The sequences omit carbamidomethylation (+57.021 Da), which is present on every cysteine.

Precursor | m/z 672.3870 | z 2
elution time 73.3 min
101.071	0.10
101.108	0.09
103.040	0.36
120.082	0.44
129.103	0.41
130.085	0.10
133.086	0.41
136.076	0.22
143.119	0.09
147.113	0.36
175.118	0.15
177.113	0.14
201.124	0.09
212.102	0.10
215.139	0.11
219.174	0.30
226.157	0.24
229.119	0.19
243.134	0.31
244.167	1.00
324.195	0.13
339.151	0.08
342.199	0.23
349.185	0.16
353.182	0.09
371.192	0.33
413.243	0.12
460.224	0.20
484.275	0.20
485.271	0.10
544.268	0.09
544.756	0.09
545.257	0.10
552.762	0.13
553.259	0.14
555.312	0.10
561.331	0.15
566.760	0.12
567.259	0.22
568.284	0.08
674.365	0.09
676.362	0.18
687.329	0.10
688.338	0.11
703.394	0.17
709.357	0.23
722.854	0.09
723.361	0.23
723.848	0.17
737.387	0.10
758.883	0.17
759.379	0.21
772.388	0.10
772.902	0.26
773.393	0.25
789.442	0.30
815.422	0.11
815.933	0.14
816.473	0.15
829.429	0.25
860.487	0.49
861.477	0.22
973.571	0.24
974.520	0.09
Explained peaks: 175.118 (y1); 349.185 (y3); 561.331 (y5); 676.362 (y6); 789.442 (y7); 860.487 (y8); 973.571 (y9); 243.134 (b2); 371.192 (b3); 484.275 (b4); 555.312 (b5); 353.182 (b3-H2O); 215.139 (a2); 342.199 (LDL internal); 101.071 (imm(Q))
Likeliest peptide: (fo)-TLQLALDLVSSR (confidence 80%) or something unlisted (confidence 20%)
Precursor neutral mass: 1342.759 Da

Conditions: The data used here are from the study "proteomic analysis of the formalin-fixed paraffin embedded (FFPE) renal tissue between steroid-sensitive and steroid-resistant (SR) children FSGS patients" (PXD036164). The analysed material came from Homo sapiens. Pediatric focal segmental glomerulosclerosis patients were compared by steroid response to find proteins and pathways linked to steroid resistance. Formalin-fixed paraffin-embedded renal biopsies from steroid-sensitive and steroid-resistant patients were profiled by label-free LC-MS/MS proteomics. Protein digestion was performed with trypsin. Note that the data were acquired on Q Exactive HF with HCD fragmentation.